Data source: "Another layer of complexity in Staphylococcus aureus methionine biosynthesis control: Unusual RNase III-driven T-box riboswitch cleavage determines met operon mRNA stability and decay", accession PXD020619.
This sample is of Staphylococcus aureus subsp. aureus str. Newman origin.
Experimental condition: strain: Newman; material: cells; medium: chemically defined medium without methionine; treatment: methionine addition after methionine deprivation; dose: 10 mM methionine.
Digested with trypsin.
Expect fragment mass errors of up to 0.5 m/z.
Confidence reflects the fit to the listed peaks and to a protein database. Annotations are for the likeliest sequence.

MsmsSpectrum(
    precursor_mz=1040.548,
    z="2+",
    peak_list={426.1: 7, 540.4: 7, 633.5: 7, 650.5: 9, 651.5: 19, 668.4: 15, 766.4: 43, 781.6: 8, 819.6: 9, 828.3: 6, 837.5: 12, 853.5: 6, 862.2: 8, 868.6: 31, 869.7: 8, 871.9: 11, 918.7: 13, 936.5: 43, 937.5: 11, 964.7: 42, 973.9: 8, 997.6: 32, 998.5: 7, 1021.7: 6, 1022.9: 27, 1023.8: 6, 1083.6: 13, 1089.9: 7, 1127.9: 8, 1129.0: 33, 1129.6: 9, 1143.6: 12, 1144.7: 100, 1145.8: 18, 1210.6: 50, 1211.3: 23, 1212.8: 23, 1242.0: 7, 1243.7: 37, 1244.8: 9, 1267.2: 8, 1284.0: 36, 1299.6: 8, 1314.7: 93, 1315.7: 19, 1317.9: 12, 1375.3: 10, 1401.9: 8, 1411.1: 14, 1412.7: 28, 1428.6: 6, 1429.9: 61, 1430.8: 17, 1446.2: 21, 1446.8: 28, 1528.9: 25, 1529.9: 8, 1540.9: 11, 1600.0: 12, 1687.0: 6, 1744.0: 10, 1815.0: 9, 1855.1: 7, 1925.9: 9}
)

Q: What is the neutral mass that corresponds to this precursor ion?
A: Take the m/z, subtract 1.00728, multiply what remains by 2, and you get 2079.081 Da.

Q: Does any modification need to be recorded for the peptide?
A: Yes, the peptide bears a heavy SILAC label on K1 and a heavy SILAC label on K20.

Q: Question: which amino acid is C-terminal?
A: Lysine, symbol K.

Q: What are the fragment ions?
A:
540.4,y5
668.4,y6 +Q
781.6,y7 +I
868.6,y8 +S
997.6,y9 +E
1144.7,y10 +F
1243.7,y11 +V
1314.7,y12 +A
1429.9,y13 +D
1528.9,y14 +V
1600.0,y15 +A
1687.0,y16 +S
1744.0,y17 +G
1815.0,y18 +A
651.5,b7
766.4,b8 +D
837.5,b9 +A
936.5,b10 +V
1083.6,b11 +F
1212.8,b12 +E
1299.6,b13 +S
1412.7,b14 +I
1540.9,b15 +Q
1855.1,b18 +NSL
1925.9,b19 +A
633.5,b7-H2O
650.5,b13++ or y6-H2O
869.7,y8 iso1
937.5,b10 iso1
998.5,y9 iso1
1145.8,y10 iso1
1244.8,y11 iso1
1315.7,y12 iso1
1430.8,y13 iso1
1529.9,y14 iso1

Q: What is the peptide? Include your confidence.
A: {"K[Label:13C(6)15N(2)]EAGSAVDAVFESIQNSLAK[Label:13C(6)15N(2)]": "99%"}